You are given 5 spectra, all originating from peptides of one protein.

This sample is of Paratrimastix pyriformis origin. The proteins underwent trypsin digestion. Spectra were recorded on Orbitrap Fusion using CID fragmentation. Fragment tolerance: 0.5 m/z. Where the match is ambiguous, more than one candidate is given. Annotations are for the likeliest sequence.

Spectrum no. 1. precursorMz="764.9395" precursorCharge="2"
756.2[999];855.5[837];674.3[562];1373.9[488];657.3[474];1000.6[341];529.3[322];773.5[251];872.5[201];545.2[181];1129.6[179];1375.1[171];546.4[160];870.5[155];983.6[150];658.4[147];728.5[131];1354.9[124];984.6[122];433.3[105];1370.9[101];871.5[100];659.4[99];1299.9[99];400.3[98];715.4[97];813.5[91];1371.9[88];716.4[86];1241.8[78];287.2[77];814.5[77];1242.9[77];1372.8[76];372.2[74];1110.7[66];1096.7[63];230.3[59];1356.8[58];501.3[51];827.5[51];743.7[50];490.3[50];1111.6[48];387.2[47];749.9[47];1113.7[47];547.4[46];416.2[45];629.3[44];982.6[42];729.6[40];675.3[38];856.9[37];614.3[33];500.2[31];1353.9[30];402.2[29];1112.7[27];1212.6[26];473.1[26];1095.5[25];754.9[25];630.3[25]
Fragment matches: 490.3: y4; 674.3: y6; 773.5: y7; 387.2: y7 2+; 872.5: y8; 1000.6: y9; 1129.6: y10; 287.2: b1; 400.3: b2; 529.3: b3; 657.3: b4; 855.5: b6; 1110.7: b9; 1241.8: b10; 1354.9: b11; 402.2: y3-NH3; 982.6: y9-H2O; 983.6: y9-NH3; 629.3: a4; 728.5: a5; 827.5: a6; 756.2: precursor-H2O 2+; 658.4: b4 isotope; 675.3: y6 isotope
Candidate peptides: {"[TMT6plex]-GLEQVVPSAMLR": "99%"}

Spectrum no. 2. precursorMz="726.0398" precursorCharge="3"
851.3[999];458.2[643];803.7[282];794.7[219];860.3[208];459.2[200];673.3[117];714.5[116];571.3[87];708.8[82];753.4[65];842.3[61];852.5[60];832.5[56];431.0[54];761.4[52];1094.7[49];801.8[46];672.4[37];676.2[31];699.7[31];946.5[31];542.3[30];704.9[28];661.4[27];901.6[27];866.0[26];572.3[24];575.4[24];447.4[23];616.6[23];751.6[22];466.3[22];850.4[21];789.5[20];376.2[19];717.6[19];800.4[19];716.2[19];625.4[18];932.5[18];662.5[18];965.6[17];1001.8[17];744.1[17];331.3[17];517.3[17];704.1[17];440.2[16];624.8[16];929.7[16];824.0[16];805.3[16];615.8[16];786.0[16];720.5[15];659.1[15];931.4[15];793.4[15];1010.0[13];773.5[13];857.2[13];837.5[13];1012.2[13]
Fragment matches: 458.2: y3; 571.3: y4; 672.4: y5; 661.4: b4; 789.5: b5; 803.7: b13 2+; 842.3: b6-H2O; 794.7: b13-H2O 2+; 851.3: b14-H2O 2+; 761.4: a5; 860.3: b14 2+ or b6; 459.2: y3 isotope; 572.3: y4 isotope
Candidate peptides: {"[TMT6plex]-TC[Carbamidomethyl]AVQAATDTQQTLPWR": "99%"}

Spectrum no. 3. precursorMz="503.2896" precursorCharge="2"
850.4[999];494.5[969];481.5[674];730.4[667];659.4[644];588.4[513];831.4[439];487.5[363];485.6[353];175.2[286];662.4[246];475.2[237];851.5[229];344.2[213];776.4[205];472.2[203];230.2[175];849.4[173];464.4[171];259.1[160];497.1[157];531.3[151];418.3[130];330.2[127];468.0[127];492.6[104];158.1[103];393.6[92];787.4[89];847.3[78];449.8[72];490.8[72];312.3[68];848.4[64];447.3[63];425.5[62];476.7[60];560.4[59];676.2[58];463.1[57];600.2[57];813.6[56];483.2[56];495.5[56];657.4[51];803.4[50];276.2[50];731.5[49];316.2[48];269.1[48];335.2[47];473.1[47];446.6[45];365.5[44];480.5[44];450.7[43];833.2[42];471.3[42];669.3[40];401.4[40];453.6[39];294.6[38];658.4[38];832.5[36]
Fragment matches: 175.2: y1; 276.2: y2; 418.3: y4; 531.3: y5; 662.4: y6; 344.2: b1; 475.2: b2; 588.4: b3; 659.4: b4; 730.4: b5; 831.4: b6; 158.1: y1-NH3; 259.1: y2-NH3; 330.2: y3-NH3; 316.2: a1; 447.3: a2; 560.4: a3; 494.5: precursor-H2O 2+; 731.5: b5 isotope; 832.5: b6 isotope
Candidate peptides: {"[TMT6plex]-NMLAATR": "99%"}

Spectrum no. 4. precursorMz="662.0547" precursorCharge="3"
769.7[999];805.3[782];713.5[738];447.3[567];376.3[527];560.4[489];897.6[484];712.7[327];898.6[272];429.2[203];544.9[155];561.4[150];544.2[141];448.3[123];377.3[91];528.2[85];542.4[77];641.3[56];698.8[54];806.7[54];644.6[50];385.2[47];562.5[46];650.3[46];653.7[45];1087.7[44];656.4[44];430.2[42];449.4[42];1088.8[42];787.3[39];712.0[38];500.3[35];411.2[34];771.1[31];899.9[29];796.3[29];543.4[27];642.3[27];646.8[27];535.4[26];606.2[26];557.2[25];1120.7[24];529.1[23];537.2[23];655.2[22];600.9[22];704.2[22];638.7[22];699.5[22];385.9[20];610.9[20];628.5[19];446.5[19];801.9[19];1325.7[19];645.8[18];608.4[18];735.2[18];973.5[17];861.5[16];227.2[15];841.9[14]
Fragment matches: 376.3: y1; 447.3: y2; 560.4: y3; 861.5: y6; 1087.7: y8; 544.2: y8 2+; 429.2: b2; 656.4: b4; 897.6: b6; 1325.7: b10; 712.7: b11 2+; 769.7: b12 2+; 805.3: b13 2+; 535.4: y8-H2O 2+; 411.2: b2-H2O; 377.3: y1 isotope; 430.2: b2 isotope; 448.3: y2 isotope; 561.4: y3 isotope; 898.6: b6 isotope
Candidate peptides: {"[TMT6plex]-AQLNLQPESDVLAK[TMT6plex]": "99%"}

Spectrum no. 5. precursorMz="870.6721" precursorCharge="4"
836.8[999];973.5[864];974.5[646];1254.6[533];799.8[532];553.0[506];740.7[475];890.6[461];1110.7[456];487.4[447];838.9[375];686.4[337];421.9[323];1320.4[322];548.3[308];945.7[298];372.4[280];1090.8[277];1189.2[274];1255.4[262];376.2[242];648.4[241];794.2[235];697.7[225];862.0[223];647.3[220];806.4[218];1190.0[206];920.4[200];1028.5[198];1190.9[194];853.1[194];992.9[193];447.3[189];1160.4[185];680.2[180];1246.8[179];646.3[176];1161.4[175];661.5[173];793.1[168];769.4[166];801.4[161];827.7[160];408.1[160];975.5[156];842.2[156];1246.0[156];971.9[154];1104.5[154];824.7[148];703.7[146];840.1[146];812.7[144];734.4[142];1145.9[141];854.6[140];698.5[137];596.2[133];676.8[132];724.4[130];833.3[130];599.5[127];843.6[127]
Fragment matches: 646.3: y6; 973.5: y9; 487.4: y9 2+; 769.4: y13 2+; 1160.4: y20 2+; 1246.0: y22 2+; 596.2: b3; 421.9: b5 2+; 1104.5: b7; 553.0: b7 2+; 801.4: b12 2+; 599.5: b14 3+; 971.9: b15 2+; 1028.5: b16 2+; 686.4: b16 3+; 740.7: b17 3+; 836.8: b19 3+; 945.7: b22 3+; 974.5: y9 isotope
Candidate peptides: {"[TMT6plex]-QTHFVFDGPQNTGHFIYC[Carbamidomethyl]QPDDGSLTIR": "99%"}

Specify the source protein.
HECT E3 ubiquitin ligase (PAPYR_1323, A0ABQ8UTH5).